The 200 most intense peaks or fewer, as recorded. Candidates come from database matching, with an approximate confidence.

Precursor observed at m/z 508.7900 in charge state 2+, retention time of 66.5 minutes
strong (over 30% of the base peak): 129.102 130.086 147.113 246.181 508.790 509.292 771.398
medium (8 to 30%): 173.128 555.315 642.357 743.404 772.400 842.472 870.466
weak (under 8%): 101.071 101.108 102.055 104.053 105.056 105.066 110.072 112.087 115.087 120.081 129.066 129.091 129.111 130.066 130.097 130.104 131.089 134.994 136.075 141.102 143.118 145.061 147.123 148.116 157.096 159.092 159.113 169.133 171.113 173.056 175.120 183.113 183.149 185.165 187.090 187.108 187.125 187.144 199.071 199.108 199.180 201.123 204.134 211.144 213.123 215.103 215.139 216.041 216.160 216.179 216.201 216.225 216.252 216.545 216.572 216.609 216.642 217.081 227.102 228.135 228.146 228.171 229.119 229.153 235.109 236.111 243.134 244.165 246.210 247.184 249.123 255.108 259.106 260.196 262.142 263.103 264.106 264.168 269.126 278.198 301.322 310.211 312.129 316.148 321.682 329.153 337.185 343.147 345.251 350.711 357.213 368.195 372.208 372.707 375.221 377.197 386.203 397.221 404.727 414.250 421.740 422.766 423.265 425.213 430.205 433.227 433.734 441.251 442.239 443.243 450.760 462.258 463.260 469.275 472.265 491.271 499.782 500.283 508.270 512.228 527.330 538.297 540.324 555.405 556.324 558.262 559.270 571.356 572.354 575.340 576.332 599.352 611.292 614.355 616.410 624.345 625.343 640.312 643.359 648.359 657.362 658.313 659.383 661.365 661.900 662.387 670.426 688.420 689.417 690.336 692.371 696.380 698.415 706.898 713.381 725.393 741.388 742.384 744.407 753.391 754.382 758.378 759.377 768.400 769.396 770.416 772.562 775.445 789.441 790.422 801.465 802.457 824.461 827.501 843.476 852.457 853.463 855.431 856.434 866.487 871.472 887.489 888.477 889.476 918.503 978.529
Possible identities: {"GDRLLSEVK": "99%"}
Modifications: none | Formula: C43H77N13O15 | Theoretical neutral mass: 1015.5662 Da | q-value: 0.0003 | Precursor neutral mass: 1015.565 Da
Assigned peaks: y1 = 147.11, y2 = 246.18, y3 = 375.22, y4 = 462.26, y5 = 575.34, y6 = 688.42, y7++ = 422.77, b2 = 173.06, b3 = 329.15, b4 = 442.24, b5 = 555.32, b6 = 642.36, b6++ = 321.68, b7 = 771.40, b7++ = 386.20, b8 = 870.47, y1-H2O = 129.10, y1-NH3 = 130.09, y2-H2O = 228.17, y2-NH3 = 229.15, y3-H2O = 357.21, y7-NH3 = 827.50, y7-NH3++ = 414.25, b3-NH3 = 312.13, b4-NH3 = 425.21, b5-NH3 = 538.30, b6-H2O = 624.35, b7-H2O = 753.39, b7-NH3 = 754.38, b7-H2O++ = 377.20, b8-H2O = 852.46, a2 = 145.06, a5 = 527.33, a7 = 743.40, a8 = 842.47, prec-H2O++ = 499.78, prec++ = 508.79, internal LS-CO = 173.13, internal LS-H2O = 183.11, internal SE-H2O = 199.07, internal LS = 201.12, internal SE = 217.08, internal EV = 229.12, internal SEV = 316.15, imm K = 101.11, imm E = 102.06, imm R-NH3 = 112.09, y1-NH3 isotope = 131.09, y1 isotope = 148.12, y2 isotope = 247.18, y7++ isotope = 423.27, b4 isotope = 443.24, y4 isotope = 463.26, prec-H2O++ isotope = 500.28, prec++ isotope = 509.29, b5 isotope = 556.32, b6 isotope = 643.36, y6 isotope = 689.42, a7 isotope = 744.41, b7 isotope = 772.40, a8 isotope = 843.48, b8-H2O isotope = 853.46, b8 isotope = 871.47

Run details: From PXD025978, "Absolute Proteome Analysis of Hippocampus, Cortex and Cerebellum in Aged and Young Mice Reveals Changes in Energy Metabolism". The biological source of the sample is Mus musculus. The sample: strain: C57BL/10J; extract: SDS lysate, MED FASP LysC and trypsin digest. Digestion enzyme: trypsin. MS/MS on Q Exactive HF, fragmentation by HCD.